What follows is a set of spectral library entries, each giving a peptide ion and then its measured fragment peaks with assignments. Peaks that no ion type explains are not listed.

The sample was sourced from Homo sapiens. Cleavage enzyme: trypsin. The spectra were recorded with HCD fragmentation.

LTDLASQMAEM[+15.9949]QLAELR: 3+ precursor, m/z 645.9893
101.0714:25 = Q immonium
104.0534:31 = M immonium
175.1191:57 = y1+
187.1442:35 = a2+
215.1393:29 = b2+
216.0979:20 = int. SQ
288.2033:60 = y2+
312.1557:22 = b3-H2O+
330.1660:51 = b3+
401.2029:21 = int. TDLA
417.2459:52 = y3+
488.2828:100 = y4+
514.2859:16 = b5+
601.3669:58 = y5+
729.4315:47 = y6+
812.4626:19 = y7-CH4SO+
876.4632:32 = y7+
941.5040:28 = y8-CH4SO+
1005.5041:28 = y8+
1012.5395:19 = y9-CH4SO+
1076.5386:26 = y9+
Assignment confidence: 0.99

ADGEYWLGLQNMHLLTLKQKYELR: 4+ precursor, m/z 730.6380
244.0931:23 = b3+
288.2030:21 = y2+
302.0987:15 = int. DGE
322.1552:23 = int. YW-CO
345.1425:11 = a4+
350.1480:28 = int. YW
373.1371:14 = b4+
580.3091:16 = y4+
639.0226:11 = y15+++
695.7250:49 = y17+++
708.4067:16 = y5+
733.4222:33 = y18+++
771.4667:18 = y12++
836.4678:24 = y6+
836.9879:10 = y13++
894.0075:25 = y14++
949.5210:12 = y15-NH3++
958.0371:22 = y15++
964.5594:14 = y7+
1014.5631:12 = y16++
1043.0853:100 = y17++
1099.6323:49 = y18++
1178.6882:12 = y9+
1291.7896:11 = y10+
Assignment confidence: 0.99

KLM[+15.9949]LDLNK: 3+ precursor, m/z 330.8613
129.1028:72 = y1-H2O+
147.1133:22 = y1+
195.1150:33 = b3++
201.1243:15 = int. LD-CO
229.1189:20 = int. LD
242.1865:20 = b2+
244.1291:16 = y2-NH3+
261.1268:12 = int. LM[+15.9949]
261.1559:64 = y2+
309.5289:18 = p-CH4SO+++
325.2248:32 = b3-CH4SO+
371.2114:17 = b3-H2O+
372.1920:18 = b3-NH3+
374.2415:100 = y3+
389.2227:99 = b3+
471.2594:17 = y4-H2O+
489.2687:71 = y4+
502.3065:32 = b4+
602.3536:17 = y5+
617.3319:23 = b5+
Assignment confidence: 0.99